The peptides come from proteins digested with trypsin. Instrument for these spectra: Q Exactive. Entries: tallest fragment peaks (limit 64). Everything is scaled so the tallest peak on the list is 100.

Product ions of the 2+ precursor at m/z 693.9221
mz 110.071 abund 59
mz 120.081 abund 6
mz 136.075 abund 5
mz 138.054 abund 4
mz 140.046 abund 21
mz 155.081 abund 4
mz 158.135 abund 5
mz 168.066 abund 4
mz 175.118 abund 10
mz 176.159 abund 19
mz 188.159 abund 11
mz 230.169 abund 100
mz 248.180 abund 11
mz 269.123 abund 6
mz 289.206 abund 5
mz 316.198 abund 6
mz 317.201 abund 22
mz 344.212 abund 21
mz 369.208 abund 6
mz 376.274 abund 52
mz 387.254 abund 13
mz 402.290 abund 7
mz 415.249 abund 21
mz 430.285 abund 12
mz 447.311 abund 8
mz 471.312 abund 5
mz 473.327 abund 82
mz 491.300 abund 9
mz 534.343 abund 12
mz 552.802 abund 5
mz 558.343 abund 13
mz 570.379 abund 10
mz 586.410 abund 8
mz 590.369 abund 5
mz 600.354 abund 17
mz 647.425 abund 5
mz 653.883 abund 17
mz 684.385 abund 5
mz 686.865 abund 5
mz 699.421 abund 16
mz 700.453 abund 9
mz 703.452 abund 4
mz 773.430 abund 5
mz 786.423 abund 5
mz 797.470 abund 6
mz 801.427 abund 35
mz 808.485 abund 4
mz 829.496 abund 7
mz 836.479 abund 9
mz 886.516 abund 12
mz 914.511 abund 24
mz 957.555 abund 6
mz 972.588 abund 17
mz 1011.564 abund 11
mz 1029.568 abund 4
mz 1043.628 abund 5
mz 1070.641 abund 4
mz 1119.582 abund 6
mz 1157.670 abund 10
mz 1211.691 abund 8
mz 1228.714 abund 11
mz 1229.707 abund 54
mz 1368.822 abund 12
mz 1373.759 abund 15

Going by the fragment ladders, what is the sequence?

Neutral mass 1385.830 Da (precursor m/z 693.9221, 2+).

y series, C-terminal residue first, counted from water plus a proton (19.018):
y1 376.274: +357.256 = K(+229.16)
y2 473.327: +97.053 = P
y3 586.410: +113.083 = L/I
y4 700.453: +114.043 = N
y5 829.496: +129.043 = E
y6 957.555: +128.059 = Q
y7 1070.641: +113.086 = L/I
Beyond the last y ion, up to the whole peptide (MH+): 316.20 = S with the terminal +229.16

The b series goes from the N-terminus, and its starting value is a proton (1.007):
b1 317.201: +316.194 = S with the terminal +229.16
b2 430.285: +113.084 = L/I
b3 558.343: +128.058 = Q
b5 801.427: +243.084 = maybe D + Q, or E + N, or G + W; order not shown
b6 914.511: +113.084 = L/I
b7 1011.564: +97.053 = P
Difference between MH+ less water and the last b ion: 357.26 = K(+229.16)

Sequence matched: (tmt)-SLQENLPK(tmt) (theoretical mass 1385.828 Da). Note that the steps do not separate L from I.

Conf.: secure
Peak labels: 230.169 is cleaved tag, 289.206 is a1, 317.201 is b1, 376.274 is y1, 402.290 is a2, 415.249 is y5^2, 430.285 is b2, 473.327 is y2, 558.343 is b3, 586.410 is y3, 700.453 is y4, 773.430 is a5, 801.427 is b5, 829.496 is y5, 886.516 is a6, 914.511 is b6, 957.555 is y6, 1011.564 is b7, 1070.641 is y7